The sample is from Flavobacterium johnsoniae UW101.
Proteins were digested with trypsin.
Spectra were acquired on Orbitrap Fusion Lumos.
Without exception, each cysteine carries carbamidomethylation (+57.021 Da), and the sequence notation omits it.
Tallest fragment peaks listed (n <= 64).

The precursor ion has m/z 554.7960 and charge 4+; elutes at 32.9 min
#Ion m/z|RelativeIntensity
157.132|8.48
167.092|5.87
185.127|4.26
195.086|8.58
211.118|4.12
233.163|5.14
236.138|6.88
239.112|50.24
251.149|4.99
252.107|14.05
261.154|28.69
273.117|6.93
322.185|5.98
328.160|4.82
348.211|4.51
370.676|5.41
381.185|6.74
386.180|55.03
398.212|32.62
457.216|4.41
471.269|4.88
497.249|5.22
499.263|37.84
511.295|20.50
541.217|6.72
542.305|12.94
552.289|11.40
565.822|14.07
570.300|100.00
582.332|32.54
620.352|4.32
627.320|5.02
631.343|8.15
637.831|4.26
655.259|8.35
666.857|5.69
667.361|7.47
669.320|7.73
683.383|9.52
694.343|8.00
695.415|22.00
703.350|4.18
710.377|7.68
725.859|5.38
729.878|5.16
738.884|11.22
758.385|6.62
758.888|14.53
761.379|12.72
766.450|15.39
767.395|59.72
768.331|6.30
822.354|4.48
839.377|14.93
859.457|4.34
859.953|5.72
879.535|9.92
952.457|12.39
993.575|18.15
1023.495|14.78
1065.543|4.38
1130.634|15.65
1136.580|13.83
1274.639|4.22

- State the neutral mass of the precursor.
  From (m/z − 1.00728) × 4 we get 2215.155 Da.

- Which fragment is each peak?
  {"y2+ +NK": 261.154, "y3+ +H": 398.212, "y4+ +L": 511.295, "y5+ +A": 582.332, "y6+ +L": 695.415, "y6++": 348.211, "y7+ +A": 766.450, "y8+ +L": 879.535, "y9+ +N": 993.575, "y10+ +H": 1130.634, "y10++": 565.822, "y11++ +M": 631.343, "y12++ +A": 666.857, "y13++ +S": 710.377, "y14++ +G": 738.884, "y15++ +G": 767.395, "y17++ +AI": 859.457, "b2+ +TH": 239.112, "b3+ +F": 386.180, "b4+ +I": 499.263, "b5+ +A": 570.300, "b6+ +I": 683.383, "b13++": 669.320, "b14++ +L": 725.859, "b15++ +A": 761.379, "y3-NH3+": 381.185, "y14-H2O++": 729.878, "y15-H2O++": 758.385, "y15-NH3++": 758.888, "b5-H2O+": 552.289, "a2+": 211.118, "a4+": 471.269, "a5+": 542.305, "int IA-CO": 157.132, "int IA": 185.127, "int LH": 251.149, "int HN": 252.107, "int GGSA": 273.117, "int ALH": 322.185, "y12++ 13C": 667.361, "y17++ 13C": 859.953}

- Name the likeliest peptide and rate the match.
  THFIAIGGSAMHNLALALHNK (0.99)

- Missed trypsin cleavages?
  No.

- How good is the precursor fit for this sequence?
  The expected m/z is 554.7994, making the error -6.1 ppm.